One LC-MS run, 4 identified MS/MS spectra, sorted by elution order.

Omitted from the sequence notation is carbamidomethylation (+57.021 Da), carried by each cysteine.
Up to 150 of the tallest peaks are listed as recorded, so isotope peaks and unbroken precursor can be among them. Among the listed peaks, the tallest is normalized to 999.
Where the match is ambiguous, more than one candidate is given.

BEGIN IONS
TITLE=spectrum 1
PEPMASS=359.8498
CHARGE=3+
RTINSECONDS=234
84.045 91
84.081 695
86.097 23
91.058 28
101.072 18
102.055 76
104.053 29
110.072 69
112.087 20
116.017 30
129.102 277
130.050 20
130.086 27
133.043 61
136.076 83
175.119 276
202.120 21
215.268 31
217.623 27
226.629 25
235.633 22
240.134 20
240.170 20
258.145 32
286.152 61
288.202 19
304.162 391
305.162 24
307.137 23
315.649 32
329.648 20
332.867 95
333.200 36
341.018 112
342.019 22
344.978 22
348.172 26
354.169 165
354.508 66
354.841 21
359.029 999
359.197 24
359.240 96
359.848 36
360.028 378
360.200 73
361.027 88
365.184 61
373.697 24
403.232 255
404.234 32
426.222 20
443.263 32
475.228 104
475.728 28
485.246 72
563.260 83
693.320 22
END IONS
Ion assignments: y1 (175.119) | y2 (304.162) | y3 (403.232) | y3^2 (202.120) | y4 (563.260) | y7^2 (475.228) | b2^2 (129.102) | b4^2 (258.145) | y2-H2O (286.152) | b2-NH3 (240.170) | b5-NH3^2 (329.648) | prec^3 (359.848) | immonium E-H2O (84.045) | immonium K-NH3 (84.081) | immonium E (102.055) | immonium R-NH3 (112.087) | immonium C(cam) (133.043) | y2 isotope (305.162) | y3 isotope (404.234) | y7^2 isotope (475.728)
Call: KKEECVER, probability 0.99
Calculated monoisotopic mass: 1076.5284 Da | Explained intensity: 47% | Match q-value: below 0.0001 | Protein match: Dolichyl-diphosphooligosaccharide--protein glycosyltransferase subunit 1 (100116460, A0A7M7J4Z7) | Measured neutral mass: 1076.528 Da

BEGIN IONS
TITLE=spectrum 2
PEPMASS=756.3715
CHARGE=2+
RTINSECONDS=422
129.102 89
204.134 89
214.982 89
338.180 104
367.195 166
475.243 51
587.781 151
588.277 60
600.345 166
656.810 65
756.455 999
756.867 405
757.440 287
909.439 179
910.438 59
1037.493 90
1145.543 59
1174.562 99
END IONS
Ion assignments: y2 (204.134) | y3 (367.195) | y8 (909.439) | y9 (1037.493) | y10 (1174.562) | y10^2 (587.781) | b3 (338.180) | b4 (475.243) | b10 (1145.543) | y1-H2O (129.102) | y10^2 isotope (588.277) | y8 isotope (910.438)
Call: LSHHQGQQTQYGK, probability 0.90
Calculated monoisotopic mass: 1510.7277 Da | Explained intensity: 37% | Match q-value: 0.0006 | Measured neutral mass: 1510.728 Da

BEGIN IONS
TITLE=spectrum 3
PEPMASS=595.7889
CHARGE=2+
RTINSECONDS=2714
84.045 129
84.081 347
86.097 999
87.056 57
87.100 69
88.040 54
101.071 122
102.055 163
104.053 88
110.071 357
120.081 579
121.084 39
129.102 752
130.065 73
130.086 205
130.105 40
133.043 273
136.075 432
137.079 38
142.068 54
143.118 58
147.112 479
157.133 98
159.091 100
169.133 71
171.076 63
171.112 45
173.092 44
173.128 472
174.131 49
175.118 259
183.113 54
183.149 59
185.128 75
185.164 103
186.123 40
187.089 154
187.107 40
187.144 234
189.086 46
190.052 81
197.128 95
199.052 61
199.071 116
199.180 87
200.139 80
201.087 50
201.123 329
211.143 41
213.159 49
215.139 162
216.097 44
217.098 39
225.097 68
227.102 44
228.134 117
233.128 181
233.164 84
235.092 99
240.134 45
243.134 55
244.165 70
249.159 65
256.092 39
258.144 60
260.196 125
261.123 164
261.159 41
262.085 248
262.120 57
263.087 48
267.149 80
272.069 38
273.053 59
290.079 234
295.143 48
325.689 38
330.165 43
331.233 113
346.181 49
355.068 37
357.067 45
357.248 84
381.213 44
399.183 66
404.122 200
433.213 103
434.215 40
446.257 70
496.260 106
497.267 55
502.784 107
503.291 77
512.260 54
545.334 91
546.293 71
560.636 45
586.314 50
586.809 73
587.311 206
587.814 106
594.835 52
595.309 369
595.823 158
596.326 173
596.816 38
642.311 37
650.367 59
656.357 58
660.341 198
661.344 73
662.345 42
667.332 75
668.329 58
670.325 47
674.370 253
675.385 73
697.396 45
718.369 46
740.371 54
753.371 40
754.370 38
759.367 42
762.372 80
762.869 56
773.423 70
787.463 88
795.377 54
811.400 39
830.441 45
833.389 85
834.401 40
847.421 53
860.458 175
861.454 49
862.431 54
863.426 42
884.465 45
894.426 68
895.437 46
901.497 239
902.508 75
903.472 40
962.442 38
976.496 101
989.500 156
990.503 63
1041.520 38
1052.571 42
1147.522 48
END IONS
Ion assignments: y1 (147.112) | y2 (260.196) | y3 (331.233) | y4 (446.257) | y6 (674.370) | y8 (901.497) | b2 (290.079) | b3 (404.122) | y1-H2O (129.102) | y1-NH3 (130.086) | y6-H2O (656.357) | y8-NH3 (884.465) | b2-H2O (272.069) | a1 (133.043) | a2 (262.085) | immonium E-H2O (84.045) | immonium K-NH3 (84.081) | immonium L/I (86.097) | immonium N (87.056) | immonium D (88.040) | immonium E (102.055) | immonium L/I isotope (87.100) | y1-H2O isotope (130.105) | a2 isotope (263.087) | y8 isotope (902.508)
Call: CENIEVDALK, probability 0.99
Calculated monoisotopic mass: 1189.5649 Da | Explained intensity: 32% | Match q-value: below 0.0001 | Measured neutral mass: 1189.563 Da

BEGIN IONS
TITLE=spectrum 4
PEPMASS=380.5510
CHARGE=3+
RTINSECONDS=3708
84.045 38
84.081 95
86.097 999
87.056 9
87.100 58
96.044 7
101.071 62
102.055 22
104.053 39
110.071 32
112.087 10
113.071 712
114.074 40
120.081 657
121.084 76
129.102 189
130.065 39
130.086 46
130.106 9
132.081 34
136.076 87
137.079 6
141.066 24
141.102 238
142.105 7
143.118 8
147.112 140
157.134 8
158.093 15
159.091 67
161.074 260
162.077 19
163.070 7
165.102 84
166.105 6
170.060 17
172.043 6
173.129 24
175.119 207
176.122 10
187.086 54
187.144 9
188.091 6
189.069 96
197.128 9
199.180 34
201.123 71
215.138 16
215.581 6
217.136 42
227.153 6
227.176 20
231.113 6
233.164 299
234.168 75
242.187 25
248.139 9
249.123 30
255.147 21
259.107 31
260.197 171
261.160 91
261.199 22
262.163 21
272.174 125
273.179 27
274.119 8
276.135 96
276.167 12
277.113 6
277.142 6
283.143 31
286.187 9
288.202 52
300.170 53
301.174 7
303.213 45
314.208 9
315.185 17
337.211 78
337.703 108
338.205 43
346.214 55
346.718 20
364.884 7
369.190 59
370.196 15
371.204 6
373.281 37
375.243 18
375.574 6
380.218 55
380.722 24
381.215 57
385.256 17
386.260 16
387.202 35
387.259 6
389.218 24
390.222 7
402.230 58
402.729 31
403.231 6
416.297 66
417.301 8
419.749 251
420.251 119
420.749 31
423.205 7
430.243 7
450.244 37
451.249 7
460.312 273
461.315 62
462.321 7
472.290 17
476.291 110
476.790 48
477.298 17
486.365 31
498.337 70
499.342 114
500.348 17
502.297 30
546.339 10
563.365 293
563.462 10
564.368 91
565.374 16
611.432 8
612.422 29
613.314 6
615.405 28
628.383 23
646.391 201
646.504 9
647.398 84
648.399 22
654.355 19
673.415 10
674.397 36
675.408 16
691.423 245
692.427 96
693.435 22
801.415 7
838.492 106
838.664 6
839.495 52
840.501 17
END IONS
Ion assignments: y1 (175.119) | y2 (303.213) | y3 (416.297) | y4 (563.365) | y5 (691.423) | y5^2 (346.214) | y6 (838.492) | y6^2 (419.749) | y7^2 (476.291) | b2 (189.069) | y1-NH3 (158.093) | y2-NH3 (286.187) | y4-NH3 (546.339) | y5-NH3 (674.397) | y5-NH3^2 (337.703) | a2 (161.074) | internal-IF-CO (233.164) | internal-IK (242.187) | internal-FQ-CO (248.139) | internal-IF (261.160) | internal-FQ (276.135) | internal-IFQ (389.218) | internal-FQF (423.205) | immonium Q-NH3 (84.045) | immonium K-NH3 (84.081) | immonium L/I (86.097) | immonium Q (101.071) | immonium M (104.053) | immonium R-NH3 (112.087) | immonium F (120.081) | immonium L/I isotope (87.100) | immonium F isotope (121.084) | a2 isotope (162.077) | y1 isotope (176.122) | internal-IF-CO isotope (234.168) | internal-IF isotope (262.163) | y5-NH3^2 isotope (338.205) | y5^2 isotope (346.718) | internal-IFQ isotope (390.222) | y3 isotope (417.301) | y6^2 isotope (420.251) | y6^2 2nd isotope (420.749) | y7^2 isotope (476.790) | y4 isotope (564.368) | y4 2nd isotope (565.374) | y5 isotope (692.427) | y5 2nd isotope (693.435) | y6 isotope (839.495) | y6 2nd isotope (840.501)
Call: GMIFQFIKR, probability 0.99
Calculated monoisotopic mass: 1138.6321 Da | Explained intensity: 54% | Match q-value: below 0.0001 | Measured neutral mass: 1138.631 Da

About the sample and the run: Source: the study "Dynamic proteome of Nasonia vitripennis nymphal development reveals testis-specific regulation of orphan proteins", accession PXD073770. The biological source of the sample is Nasonia vitripennis. Proteomic profiling of heads, legs and testes of Nasonia vitripennis males across four successive pupal stages (white, red-eyed white, bicolor, black nymph), with a focus on testis differentiation. Each tissue and stage was sampled as three independent pools of 64 wasps. Protein cleavage by trypsin. Note that the instrument was Q Exactive HF.